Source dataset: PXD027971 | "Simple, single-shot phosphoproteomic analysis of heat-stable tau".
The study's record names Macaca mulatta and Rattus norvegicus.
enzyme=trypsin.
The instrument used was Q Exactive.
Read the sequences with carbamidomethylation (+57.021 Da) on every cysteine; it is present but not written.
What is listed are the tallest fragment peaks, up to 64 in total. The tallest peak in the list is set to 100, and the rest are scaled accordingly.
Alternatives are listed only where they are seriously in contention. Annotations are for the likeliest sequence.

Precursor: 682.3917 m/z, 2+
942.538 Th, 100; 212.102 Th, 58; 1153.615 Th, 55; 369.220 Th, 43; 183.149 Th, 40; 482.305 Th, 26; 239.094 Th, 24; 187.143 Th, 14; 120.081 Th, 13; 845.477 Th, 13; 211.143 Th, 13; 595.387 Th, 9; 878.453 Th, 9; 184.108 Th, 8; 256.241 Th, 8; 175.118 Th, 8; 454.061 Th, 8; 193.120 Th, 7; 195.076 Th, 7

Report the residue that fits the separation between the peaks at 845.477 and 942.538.
Gap of 97.061 observed, consistent with residue mass 97.053 for proline (P).

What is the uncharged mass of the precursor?
Neutral mass: 1362.769 Da; formula: (m/z − 1.00728) × 2.

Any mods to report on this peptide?
The answer is no.

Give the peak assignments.
942.538 = y8 | 212.102 = internal-PN | 1153.615 = y10 | 369.220 = y3 | 183.149 = a2 | 482.305 = y4 | 845.477 = y7 | 211.143 = b2 | 595.387 = y5 | 184.108 = internal-PN-CO | 175.118 = y1

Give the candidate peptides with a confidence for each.
PLPNPSYLLPPR
Conf.: near certain